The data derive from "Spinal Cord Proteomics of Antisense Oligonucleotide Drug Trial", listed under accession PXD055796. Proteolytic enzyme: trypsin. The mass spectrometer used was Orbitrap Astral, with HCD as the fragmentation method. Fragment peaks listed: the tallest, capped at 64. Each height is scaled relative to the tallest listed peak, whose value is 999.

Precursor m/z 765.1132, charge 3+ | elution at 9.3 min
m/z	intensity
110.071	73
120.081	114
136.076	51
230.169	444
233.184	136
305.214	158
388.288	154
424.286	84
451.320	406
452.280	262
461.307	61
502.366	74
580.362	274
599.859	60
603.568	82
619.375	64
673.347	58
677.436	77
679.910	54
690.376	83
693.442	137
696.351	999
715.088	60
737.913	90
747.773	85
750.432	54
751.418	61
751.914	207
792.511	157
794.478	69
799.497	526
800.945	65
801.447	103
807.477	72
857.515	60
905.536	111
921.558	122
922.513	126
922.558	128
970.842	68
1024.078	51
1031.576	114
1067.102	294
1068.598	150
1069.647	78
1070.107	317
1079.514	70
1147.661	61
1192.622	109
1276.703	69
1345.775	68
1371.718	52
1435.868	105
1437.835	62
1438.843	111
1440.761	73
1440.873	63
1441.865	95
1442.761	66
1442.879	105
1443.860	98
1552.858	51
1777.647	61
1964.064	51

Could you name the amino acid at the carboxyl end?
Residue: lysine (K).

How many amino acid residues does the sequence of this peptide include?
11 residues long.

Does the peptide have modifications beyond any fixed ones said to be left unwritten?
Yes, report a TMTpro tag on the N-terminus, a TMTpro tag on K5 and a TMTpro tag on K11.

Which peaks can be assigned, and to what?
{"y1": 451.320, "y2": 580.362, "y3": 693.442, "y4": 792.511, "y5": 921.558, "y8++": 799.497, "b1": 452.280, "b3": 696.351, "b7++": 751.418, "b8++": 800.945, "a1": 424.286, "int(PK[+304.2071]FEV)": 905.536, "Imm-F": 120.081, "cleaved tag": 305.214, "b8++ isotope": 801.447, "y5 isotope": 922.558}

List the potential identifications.
[+304.2071]-FEDPK[+304.2071]FEVIEK[+304.2071]
Reliability: almost certain, 99%

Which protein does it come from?
ATP synthase peripheral stalk subunit F6, mitochondrial (ATP5PF, P18859), residues 95 to 105.

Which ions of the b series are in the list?
b1, b3, b7 and b8.

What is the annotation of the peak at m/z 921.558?
The identity of the m/z 921.558 peak is y5: the last 5 residues (EVIEK), charge 1+.